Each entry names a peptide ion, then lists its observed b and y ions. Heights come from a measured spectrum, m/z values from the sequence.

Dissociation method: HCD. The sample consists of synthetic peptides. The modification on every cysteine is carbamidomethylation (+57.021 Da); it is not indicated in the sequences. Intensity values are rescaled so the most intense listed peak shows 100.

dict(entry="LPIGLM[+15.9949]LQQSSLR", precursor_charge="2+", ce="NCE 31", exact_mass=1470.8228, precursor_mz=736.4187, mz=np.array([175.119,211.144,288.203,324.228,375.235,381.250,462.267,489.755,494.334,546.298,574.808,590.326,631.350,641.369,679.877,718.384,754.453,831.468,882.512,978.504,1091.588,1148.609,1261.693,1358.746]), intensity=np.array([8,54,2,10,5,23,11,3,8,2,2,14,10,7,100,22,3,21,2,19,7,40,15,2]), ion=["y1","b2","y2","b3","y3","b4","y4","y8²⁺","b5","y9²⁺","y10²⁺","y5","y11²⁺","b6","y12²⁺","y6","b7","y7","b8","y8","y9","y10","y11","y12"])

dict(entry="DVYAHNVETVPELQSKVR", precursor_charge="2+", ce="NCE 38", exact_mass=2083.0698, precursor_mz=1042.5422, mz=np.array([175.119,215.103,274.187,378.166,402.282,449.203,489.314,586.262,617.373,700.305,730.457,799.373,818.444,859.500,956.552,1029.464,1055.621,1156.668,1285.711,1384.779,1498.822]), intensity=np.array([25,26,5,36,7,12,9,27,6,34,28,13,5,3,100,3,19,31,37,21,16]), ion=["y1","b2","y2","b3","y3","b4","y4","b5","y5","b6","y6","b7","y14²⁺","y7","y8","b9","y9","y10","y11","y12","y13"])

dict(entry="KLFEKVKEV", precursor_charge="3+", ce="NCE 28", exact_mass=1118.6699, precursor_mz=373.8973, mz=np.array([118.086,237.650,242.186,247.129,301.697,373.234,375.224,389.255,437.281,439.753,474.292,496.295,501.803,518.297,602.387,646.392,731.430,745.461,878.498]), intensity=np.array([82,7,18,14,18,14,100,14,11,71,68,79,11,29,50,11,54,25,29]), ion=["y1","y4²⁺","b2","y2","y5²⁺","b6²⁺","y3","b3","b7²⁺","y7²⁺","y4","y8²⁺","b8²⁺","b4","y5","b5","y6","b6","y7"])

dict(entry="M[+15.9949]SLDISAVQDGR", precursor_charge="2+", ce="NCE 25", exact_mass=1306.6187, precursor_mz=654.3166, mz=np.array([175.119,232.140,235.075,347.167,348.159,463.186,475.226,574.294,576.270,645.331,732.363,833.407,845.448,960.474,961.466,1073.559,1160.591]), intensity=np.array([6,9,28,9,22,38,22,22,22,69,100,3,34,66,12,22,6]), ion=["y1","y2","b2","y3","b3","b4","y4","y5","b5","y6","y7","b8","y8","y9","b9","y10","y11"])

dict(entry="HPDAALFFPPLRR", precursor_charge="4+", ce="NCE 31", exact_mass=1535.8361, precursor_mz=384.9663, mz=np.array([175.119,235.119,271.182,319.708,350.146,393.243,421.183,444.304,466.777,492.220,523.319,541.357,605.304,638.410,752.373]), intensity=np.array([23,17,20,100,5,42,27,2,40,42,13,23,13,19,2]), ion=["y1","b2","y4²⁺","y5²⁺","b3","y6²⁺","b4","y3","y7²⁺","b5","y8²⁺","y4","b6","y5","b7"])

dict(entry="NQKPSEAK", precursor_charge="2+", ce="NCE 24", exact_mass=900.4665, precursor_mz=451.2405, mz=np.array([147.113,218.150,243.109,330.190,347.193,371.204,394.219,434.225,531.277,659.372,684.331,755.368,787.431]), intensity=np.array([13,49,46,4,2,5,13,25,100,60,26,8,3]), ion=["y1","y2","b2","y6²⁺","y3","b3","y7²⁺","y4","y5","y6","b6","b7","y7"])

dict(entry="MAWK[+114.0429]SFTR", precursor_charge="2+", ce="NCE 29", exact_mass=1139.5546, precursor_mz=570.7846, mz=np.array([175.119,203.085,276.167,376.706,389.164,423.235,469.746,505.264,510.267,631.302,718.334,752.405,938.484,1009.521]), intensity=np.array([19,23,11,5,8,13,96,26,100,8,2,88,79,39]), ion=["y1","b2","y2","y5²⁺","b3","y3","y6²⁺","y7²⁺","y4","b4","b5","y5","y6","y7"])

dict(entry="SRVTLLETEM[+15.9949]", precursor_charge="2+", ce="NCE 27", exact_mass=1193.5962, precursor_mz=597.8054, mz=np.array([166.053,244.140,295.096,343.209,396.144,400.237,444.257,450.761,525.186,557.341,638.270,670.425,751.354,799.467,900.515,1029.557]), intensity=np.array([100,2,20,3,29,2,8,3,9,23,6,52,1,58,28,57]), ion=["y1","b2","y2","b3","y3","b7²⁺","b4","b8²⁺","y4","b5","y5","b6","y6","b7","b8","b9"])